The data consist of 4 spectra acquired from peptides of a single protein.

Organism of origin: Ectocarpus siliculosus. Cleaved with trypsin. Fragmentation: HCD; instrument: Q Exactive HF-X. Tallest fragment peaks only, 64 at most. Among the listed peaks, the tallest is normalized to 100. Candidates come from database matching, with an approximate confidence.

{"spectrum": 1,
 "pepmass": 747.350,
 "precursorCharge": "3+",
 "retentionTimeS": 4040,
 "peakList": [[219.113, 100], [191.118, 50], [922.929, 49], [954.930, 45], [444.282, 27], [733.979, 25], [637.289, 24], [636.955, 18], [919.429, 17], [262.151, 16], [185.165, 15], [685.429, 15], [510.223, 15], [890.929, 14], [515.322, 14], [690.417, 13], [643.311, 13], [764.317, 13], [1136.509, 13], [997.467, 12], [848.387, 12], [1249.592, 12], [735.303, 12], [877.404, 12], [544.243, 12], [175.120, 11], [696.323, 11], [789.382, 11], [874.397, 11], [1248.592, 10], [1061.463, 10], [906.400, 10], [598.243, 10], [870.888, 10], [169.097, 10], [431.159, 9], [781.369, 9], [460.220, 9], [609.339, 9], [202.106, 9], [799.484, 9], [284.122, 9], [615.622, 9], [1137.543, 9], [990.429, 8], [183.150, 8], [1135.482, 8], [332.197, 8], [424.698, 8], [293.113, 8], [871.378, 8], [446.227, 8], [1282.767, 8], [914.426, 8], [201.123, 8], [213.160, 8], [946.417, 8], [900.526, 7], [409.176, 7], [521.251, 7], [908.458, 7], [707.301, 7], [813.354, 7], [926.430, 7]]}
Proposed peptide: FALPADAQDHLAFM[+15.9949]SVTM[+15.9949]DK [secure, 99%]
Peak annotations: a2 (191.118), b2 (219.113), PAD internal (284.122), b3 (332.197), y3 (409.176), y4-CH4SO (446.227), y4 (510.223), PADAQD internal (598.243), y17^3 (636.955), y17^3 M+1 (637.289), y6 (696.323), y15^2 (870.888), y16-CH4SO^2 (874.397), y16^2 (906.400), y17-CH4SO^2 (922.929), y8-CH4SO (926.430), y17-NH3^2 (946.417), y17^2 (954.930), y8 (990.429), y9-CH4SO (997.467), y9 (1061.463)

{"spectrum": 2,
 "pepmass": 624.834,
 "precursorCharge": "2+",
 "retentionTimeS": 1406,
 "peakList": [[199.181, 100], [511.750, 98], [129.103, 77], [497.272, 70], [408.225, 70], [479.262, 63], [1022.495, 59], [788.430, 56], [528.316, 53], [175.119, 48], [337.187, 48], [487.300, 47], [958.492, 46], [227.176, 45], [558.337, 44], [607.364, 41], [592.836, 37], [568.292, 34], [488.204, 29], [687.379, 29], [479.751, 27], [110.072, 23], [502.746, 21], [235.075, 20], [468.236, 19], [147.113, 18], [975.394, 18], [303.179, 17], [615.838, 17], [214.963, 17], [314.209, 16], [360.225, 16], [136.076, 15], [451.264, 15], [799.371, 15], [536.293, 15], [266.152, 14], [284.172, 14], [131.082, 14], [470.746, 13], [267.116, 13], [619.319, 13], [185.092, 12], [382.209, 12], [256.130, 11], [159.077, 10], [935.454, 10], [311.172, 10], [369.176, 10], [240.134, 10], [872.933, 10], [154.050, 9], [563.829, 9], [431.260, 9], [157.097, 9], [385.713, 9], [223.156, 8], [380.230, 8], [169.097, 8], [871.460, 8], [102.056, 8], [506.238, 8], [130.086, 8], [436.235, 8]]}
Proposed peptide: ILSM[+15.9949]TEAPSKR [secure, 99%]
Peak annotations: immonium E (102.056), y1 (175.119), a2 (199.181), b2 (227.176), APS internal (256.130), b3 (314.209), y7-H2O^2 (385.713), y8-CH4SO^2 (436.235), y8^2 (468.236), y9-CH4SO^2 (479.751), y4 (487.300), y9-H2O^2 (502.746), y9^2 (511.750), y10-CH4SO^2 (536.293), y5 (558.337), y10^2 (568.292), precursor-CH4SO^2 (592.836), y6 (687.379), y7 (788.430), y8-CH4SO (871.460), y8 (935.454), y9-CH4SO (958.492), y9 (1022.495)

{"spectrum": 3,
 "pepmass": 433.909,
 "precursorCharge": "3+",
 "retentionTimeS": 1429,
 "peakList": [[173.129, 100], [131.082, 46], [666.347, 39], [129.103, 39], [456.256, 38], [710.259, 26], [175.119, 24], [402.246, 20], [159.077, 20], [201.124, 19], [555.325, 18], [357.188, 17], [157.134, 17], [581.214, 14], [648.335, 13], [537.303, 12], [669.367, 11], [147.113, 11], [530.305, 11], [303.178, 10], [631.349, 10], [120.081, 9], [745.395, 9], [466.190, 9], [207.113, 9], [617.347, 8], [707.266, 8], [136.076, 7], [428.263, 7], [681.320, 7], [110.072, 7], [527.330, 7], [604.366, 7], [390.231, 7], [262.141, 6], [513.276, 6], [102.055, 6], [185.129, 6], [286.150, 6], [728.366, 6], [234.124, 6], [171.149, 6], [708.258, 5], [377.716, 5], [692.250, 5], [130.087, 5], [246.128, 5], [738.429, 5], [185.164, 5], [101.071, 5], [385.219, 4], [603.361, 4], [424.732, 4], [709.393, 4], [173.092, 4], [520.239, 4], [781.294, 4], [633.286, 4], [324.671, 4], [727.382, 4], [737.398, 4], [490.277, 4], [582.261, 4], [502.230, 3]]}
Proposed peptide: RAEVVNTQVQR [secure, 99%]
Peak annotations: immonium Q (101.071), immonium E (102.055), y1 (175.119), y2-NH3 (286.150), y2 (303.178), b3 (357.188), y3-NH3 (385.219), y3 (402.246), a4 (428.263), b4 (456.256), y4-NH3 (513.276), a5 (527.330), y4 (530.305), b5 (555.325), y5 (631.349), b6 (669.367), y6-H2O (727.382), y6-NH3 (728.366), y6 (745.395)

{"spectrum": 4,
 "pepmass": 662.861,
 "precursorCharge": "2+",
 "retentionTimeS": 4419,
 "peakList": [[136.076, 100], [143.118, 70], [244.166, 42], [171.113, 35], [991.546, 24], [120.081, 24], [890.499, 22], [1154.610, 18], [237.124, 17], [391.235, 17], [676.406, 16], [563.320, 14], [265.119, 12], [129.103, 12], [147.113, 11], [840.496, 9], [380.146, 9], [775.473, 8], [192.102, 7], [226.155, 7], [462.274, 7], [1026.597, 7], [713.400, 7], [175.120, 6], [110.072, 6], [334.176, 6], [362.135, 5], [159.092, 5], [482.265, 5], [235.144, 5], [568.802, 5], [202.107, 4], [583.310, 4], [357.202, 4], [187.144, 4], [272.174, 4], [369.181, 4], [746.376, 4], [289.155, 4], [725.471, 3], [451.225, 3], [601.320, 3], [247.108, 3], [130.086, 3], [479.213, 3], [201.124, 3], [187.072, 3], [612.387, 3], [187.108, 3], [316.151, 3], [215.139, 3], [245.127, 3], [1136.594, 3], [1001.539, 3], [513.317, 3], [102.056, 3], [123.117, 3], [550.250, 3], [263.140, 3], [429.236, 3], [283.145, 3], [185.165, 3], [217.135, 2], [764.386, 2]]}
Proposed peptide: AVYTDVLTAFPK [secure, 99%]
Peak annotations: immonium F (120.081), y1-H2O (129.103), y1-NH3 (130.086), immonium Y (136.076), a2 (143.118), y1 (147.113), b2 (171.113), LT-CO internal (187.144), LT internal (215.139), FP-CO internal (217.135), y2-H2O (226.155), VY-CO internal (235.144), YT-CO internal (237.124), y2 (244.166), FP internal (245.127), YT-H2O internal (247.108), VY internal (263.140), YT internal (265.119), TDV internal (316.151), b3 (334.176), YTD-H2O internal (362.135), YTD internal (380.146), y3 (391.235), TDVL internal (429.236), y4 (462.274), VYTD internal (479.213), b5 (550.250), y5 (563.320), y10-H2O^2 (568.802), y6 (676.406), y7 (775.473), y8 (890.499), y9 (991.546), y10-H2O (1136.594), y10 (1154.610)

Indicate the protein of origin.
Dolichyl-diphosphooligosaccharide--protein glycosyltransferase subunit 1 (RPN1, D7FKM8).

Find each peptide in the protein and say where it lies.
RAEVVNTQVQR (25-35), FALPADAQDHLAFMSVTMDK (61-80), AVYTDVLTAFPK (123-134), ILSMTEAPSKR (172-182).

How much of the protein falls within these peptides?
The protein has 470 residues and they cover 54 of them (11%).